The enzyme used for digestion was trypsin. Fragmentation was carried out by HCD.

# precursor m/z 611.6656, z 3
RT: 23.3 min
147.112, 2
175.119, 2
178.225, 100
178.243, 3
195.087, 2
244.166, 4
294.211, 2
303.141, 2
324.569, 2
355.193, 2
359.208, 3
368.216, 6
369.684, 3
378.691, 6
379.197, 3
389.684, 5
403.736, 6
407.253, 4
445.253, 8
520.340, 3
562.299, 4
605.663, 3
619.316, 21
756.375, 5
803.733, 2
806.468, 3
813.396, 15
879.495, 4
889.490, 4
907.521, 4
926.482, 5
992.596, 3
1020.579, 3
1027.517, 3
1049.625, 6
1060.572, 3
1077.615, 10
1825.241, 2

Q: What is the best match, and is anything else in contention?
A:
1) RLHLSQATLGHGTATNR, almost certain

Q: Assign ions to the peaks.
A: 175.119 y1; 195.087 internal-GH; 359.208 b6-18^2; 368.216 b6^2; 369.684 y7-18^2; 378.691 y7^2; 403.736 b7^2; 407.253 b3; 445.253 b8-18^2; 520.340 b4; 562.299 y5; 605.663 prec-18^3; 619.316 y6; 756.375 y7; 806.468 b7; 813.396 y8; 889.490 b8-18; 907.521 b8; 926.482 y9; 1027.517 y10; 1049.625 a10; 1077.615 b10

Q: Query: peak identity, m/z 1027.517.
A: The signal at m/z 1027.517 corresponds to y10, namely the last 10 residues (TLGHGTATNR), charge 1+.

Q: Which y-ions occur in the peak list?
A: y1, y5, y6, y7, y8, y9 and y10.

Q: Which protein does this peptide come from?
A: Peptidyl-prolyl cis-trans isomerase FKBP43 (FKBP43, F4J9Q6), residues 26 to 42 (shared; other genes: 3).

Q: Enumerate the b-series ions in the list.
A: b3, b4, b6, b7, b8 and b10.